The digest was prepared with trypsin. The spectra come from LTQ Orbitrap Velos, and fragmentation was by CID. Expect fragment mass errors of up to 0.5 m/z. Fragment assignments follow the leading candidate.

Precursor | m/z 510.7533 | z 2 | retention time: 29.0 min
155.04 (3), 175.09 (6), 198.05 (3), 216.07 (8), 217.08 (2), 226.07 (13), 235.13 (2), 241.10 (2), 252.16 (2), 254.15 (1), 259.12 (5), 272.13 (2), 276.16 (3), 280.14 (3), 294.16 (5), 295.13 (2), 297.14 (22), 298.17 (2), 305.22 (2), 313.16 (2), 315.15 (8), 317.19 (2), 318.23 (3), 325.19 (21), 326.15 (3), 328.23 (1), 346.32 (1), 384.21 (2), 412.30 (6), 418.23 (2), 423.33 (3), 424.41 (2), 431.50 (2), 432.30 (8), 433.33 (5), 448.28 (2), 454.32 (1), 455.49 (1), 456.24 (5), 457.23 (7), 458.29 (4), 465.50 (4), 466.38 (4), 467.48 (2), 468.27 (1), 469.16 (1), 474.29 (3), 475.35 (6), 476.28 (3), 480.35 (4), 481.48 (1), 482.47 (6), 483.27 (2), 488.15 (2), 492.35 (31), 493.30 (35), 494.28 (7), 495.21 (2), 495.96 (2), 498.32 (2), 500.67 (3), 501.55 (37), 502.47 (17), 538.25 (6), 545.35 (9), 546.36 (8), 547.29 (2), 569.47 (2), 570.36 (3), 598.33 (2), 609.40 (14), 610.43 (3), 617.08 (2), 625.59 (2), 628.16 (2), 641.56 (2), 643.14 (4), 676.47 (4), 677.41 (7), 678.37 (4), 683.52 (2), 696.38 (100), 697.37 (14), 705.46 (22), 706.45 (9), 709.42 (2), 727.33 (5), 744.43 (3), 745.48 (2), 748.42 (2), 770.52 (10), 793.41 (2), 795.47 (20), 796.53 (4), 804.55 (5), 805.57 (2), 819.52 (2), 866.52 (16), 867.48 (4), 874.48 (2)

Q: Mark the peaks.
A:
294.16 → y2+ +FK
423.33 → y3+ +E
538.25 → y4+ +D
609.40 → y5+ +A
696.38 → y6+ +S
795.47 → y7+ +V
866.52 → y8+ +A
226.07 → b3+ +GPA
325.19 → b4+ +V
412.30 → b5+ +S
598.33 → b7+ +AD
727.33 → b8+ +E
570.36 → a7+
501.55 → prec-H2O++
610.43 → y5+ iso1
697.37 → y6+ iso1
796.53 → y7+ iso1
867.48 → y8+ iso1

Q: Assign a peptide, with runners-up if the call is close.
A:
- GPAVSADEFK (near certain, 99%)

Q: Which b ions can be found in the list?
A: b3, b4, b5, b7 and b8.

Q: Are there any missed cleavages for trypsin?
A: No site was missed.

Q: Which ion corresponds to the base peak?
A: The peak at m/z 696.38 is assigned to y6+, which represents the last 6 residues (SADEFK), charge 1+.